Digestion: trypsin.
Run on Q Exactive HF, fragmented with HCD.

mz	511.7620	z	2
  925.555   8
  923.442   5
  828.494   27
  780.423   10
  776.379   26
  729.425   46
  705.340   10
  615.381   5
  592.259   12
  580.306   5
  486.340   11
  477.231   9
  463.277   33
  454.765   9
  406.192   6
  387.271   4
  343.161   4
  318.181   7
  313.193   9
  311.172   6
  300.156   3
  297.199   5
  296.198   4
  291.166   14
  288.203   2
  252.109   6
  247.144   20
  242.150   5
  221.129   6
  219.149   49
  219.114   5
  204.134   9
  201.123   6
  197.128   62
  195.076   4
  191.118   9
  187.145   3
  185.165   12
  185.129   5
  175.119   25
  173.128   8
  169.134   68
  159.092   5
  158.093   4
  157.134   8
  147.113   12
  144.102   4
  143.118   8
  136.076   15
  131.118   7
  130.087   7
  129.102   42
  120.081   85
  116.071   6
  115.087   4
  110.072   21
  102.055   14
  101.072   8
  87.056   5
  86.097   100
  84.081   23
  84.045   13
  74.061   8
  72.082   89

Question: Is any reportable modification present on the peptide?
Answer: No, there is none to report.

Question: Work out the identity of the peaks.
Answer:
imm(V): 72.082
imm(K-NH3): 84.081
imm(L/I): 86.097
imm(F): 120.081
y1-H2O+: 129.102
y1-NH3+: 130.087
y1+: 147.113
internal AL-CO: 157.134
internal AL: 185.129
internal FA-CO: 191.118
y2+: 204.134
internal FA: 219.114
a2+: 219.149
b2+: 247.144
y3+: 291.166
internal ALD: 300.156
b3+: 318.181
y4+: 406.192
y5+: 477.231
y6+: 592.259
y7+: 705.340
y8+: 776.379
y9+: 923.442

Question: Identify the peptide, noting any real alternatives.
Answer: VFALDADSGK [very strong]

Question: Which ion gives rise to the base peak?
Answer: m/z 86.097 is assigned as imm(L/I), that is, the immonium ion of leucine or isoleucine.